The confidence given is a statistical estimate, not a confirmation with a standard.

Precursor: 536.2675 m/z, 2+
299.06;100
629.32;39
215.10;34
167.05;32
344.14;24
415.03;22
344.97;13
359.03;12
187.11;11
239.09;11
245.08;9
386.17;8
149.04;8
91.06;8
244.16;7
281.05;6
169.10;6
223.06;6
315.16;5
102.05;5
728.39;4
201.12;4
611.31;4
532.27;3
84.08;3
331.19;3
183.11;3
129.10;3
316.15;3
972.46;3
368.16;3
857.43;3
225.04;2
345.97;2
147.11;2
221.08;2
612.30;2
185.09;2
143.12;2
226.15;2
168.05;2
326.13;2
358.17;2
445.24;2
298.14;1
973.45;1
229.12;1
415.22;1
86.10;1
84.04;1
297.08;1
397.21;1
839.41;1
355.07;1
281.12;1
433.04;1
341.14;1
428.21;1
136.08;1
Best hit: VDEVPSNSPK
Probability: 0.99
Also possible: -
Chemical formula: C45H74N12O18; Calculated mass: 1070.5244 Da; Share of listed intensity explained: 39%; Bond coverage: 9 of 9; Protein match: Uncharacterized protein (NITMOv2_0925, A0A0K2G915); Residues: 68-77; Protein's organism: Nitrospira moscoviensis; Neutral mass: 1070.520 Da
Marked peaks: imm(E-H2O) 84.04, imm(K-NH3) 84.08, imm(E) 102.05, y1-H2O 129.10, y1 147.11, a2 187.11, b2 215.10, y2-H2O 226.15, y2 244.16, y6^2 315.16, a3 316.15, b3-H2O 326.13, y3 331.19, b3 344.14, int(PSNS) 386.17, y4-NH3 428.21, y4 445.24, y5 532.27, y6-H2O 611.31, y6-NH3 612.30, y6 629.32, y7 728.39, y8 857.43, y9 972.46

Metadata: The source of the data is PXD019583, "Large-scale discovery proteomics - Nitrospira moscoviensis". Organism: Nitrospira moscoviensis. Sample conditions: run type: fraction series; strain: M-1; genome: NZ_CP011801.1; material: cells; medium: NOB mineral salts medium with nitrite; setting: membrane bioreactor, steady state; extract: soluble protein fraction, high pH reversed-phase fractionated; fraction: high pH fraction 1. Enzymatic digestion was performed using trypsin. Spectra were acquired on Q Exactive.